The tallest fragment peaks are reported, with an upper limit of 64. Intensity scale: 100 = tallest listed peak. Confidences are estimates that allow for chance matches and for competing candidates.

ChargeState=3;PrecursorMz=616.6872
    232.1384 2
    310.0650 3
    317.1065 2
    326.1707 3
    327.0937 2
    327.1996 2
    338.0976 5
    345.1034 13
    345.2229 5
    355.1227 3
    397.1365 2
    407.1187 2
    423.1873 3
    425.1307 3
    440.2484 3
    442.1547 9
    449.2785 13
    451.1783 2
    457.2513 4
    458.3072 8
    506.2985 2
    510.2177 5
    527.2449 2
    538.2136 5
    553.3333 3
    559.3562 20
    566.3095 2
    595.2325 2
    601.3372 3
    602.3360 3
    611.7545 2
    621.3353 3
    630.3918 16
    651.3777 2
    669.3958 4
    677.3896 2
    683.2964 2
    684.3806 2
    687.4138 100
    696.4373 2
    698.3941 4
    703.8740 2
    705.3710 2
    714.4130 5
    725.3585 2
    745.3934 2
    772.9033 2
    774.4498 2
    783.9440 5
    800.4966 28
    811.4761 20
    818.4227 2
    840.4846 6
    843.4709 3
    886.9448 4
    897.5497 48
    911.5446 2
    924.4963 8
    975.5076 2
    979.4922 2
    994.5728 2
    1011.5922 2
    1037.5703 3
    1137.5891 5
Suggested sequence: KPSPIQMAAIPLGLQQR (probable, 90%)
PTMs: none; Chemical formula: C82H142N24O22S; Theoretical neutral mass: 1847.0451 Da; Explained intensity: 10%; Bond coverage: 5 of 16; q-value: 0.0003; Precursor neutral mass: 1847.040 Da; Order taken from the database: K1-Q6, M7-A9, G13-R17
Ion assignments:
- 506.2985: b5-NH3
- 601.3372: y5
- 651.3777: b6
- 714.4130: y6
- 811.4761: y7
- 924.4963: b9
- 1037.5703: b10

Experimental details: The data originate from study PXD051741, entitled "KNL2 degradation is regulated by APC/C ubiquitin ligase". Sampled organism(s): Arabidopsis thaliana. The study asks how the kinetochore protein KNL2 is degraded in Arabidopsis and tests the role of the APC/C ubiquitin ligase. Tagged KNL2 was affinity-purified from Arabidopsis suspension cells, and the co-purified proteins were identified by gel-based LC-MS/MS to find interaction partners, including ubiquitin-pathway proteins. GS-tagged KNL2 was affinity-purified on IgG magnetic beads from PSB-D cell extracts, separated by SDS-PAGE, and the gel lanes were sliced and digested in-gel with trypsin. Peptides were run on a C18 nanoLC coupled to a maXis plus UHR-QTOF with DDA and CID. Sample details: extract: IgG bead affinity purification, in-gel tryptic digest. Protease used: trypsin. Instrument for these spectra: maXis.